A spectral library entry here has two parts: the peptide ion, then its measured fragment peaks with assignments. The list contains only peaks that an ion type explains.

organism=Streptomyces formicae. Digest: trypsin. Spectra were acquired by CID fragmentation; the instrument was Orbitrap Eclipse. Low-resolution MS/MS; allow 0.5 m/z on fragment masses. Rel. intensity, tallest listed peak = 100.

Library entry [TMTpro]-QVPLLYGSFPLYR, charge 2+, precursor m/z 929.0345
    405.28, 4 a1
    433.30, 26 b1
    504.37, 7 a2
    531.39, 4 y4-NH3
    532.37, 27 b2
    548.33, 6 y4
    742.49, 6 b4
    782.44, 4 y6
    839.46, 13 y7
    855.66, 19 b5
    920.01, 3 precursor-H2O^2
    1002.56, 11 y8
    1018.62, 8 b6
    1115.60, 8 y9
    1291.73, 5 b9-H2O
    1309.75, 9 b9
    1325.80, 100 y11
    1326.79, 21 y11 iso1
    1424.82, 25 y12
    1425.83, 5 y12 iso1
    1683.02, 3 b12
Estimated probability: 0.99

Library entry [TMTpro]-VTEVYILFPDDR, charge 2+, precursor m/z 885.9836
    290.10, 38 y2
    376.26, 15 a1
    404.31, 41 b1
    502.27, 26 y4
    505.30, 11 b2
    634.35, 33 b3
    649.15, 23 y5
    733.36, 51 b4
    762.33, 29 y6
    875.42, 15 y7
    877.00, 14 precursor-H2O^2
    896.43, 29 b5
    1009.54, 75 b6
    1038.52, 44 y8
    1122.61, 100 b7
    1123.60, 15 b7 iso1
    1137.57, 34 y9
    1241.70, 10 a8
    1266.68, 16 y10
    1269.70, 89 b8
    1270.74, 18 b8 iso1
    1367.65, 99 y11
    1368.51, 23 y11 iso1
    1481.77, 56 b10
    1482.85, 15 b10 iso1
    1596.76, 39 b11
Estimated probability: 0.99